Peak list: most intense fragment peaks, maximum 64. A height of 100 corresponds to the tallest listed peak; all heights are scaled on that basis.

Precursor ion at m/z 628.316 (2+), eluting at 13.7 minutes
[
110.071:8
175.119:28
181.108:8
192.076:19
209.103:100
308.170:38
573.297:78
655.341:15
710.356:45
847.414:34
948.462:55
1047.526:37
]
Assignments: 110.071 -> Imm-H; 175.119 -> y1; 181.108 -> a2; 209.103 -> b2; 308.170 -> b3; 573.297 -> y5; 710.356 -> y6; 847.414 -> y7; 948.462 -> y8; 1047.526 -> y9
Candidate peptides:
1) AHVTHHPVSDR [confident]
Modified residues: none; Elemental formula: C53H82N20O16; Calculated monoisotopic mass: 1254.6218 Da; Matched intensity: 93%; Backbone bonds with an ion: 6 of 10; Observed mass: 1254.617 Da; Order not shown by the fragments: A1-H2, P7-D10

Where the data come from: The biological material was derived from Bos taurus. The study asks how infection with the parasite Theileria annulata changes the protein cargo of extracellular vesicles released by host cells. EV were isolated from a bovine lymphosarcoma cell line (BL20) and the same line infected in vitro with T. annulata (TBL20), with six biological replicates each, and compared by label-free proteomics. Cells incubated 12 h in RPMI with 20% EV-depleted FCS; EV isolated from supernatant by ultracentrifugation, trypsin-digested; nanoLC-MS/MS on Q Exactive HF with Ultimate 3000; label-free quantification in Progenesis QI, Mascot search. Recorded for this sample: strain: TBL20 (BL20 infected with Theileria annulata Hissar); material: extracellular vesicles from culture supernatant; treatment: Theileria annulata infection; time: 12 hours conditioning; medium: RPMI with 20% EV-depleted fetal calf serum; extract: ultracentrifugation EV pellet, tryptic digest. The digest was prepared with trypsin.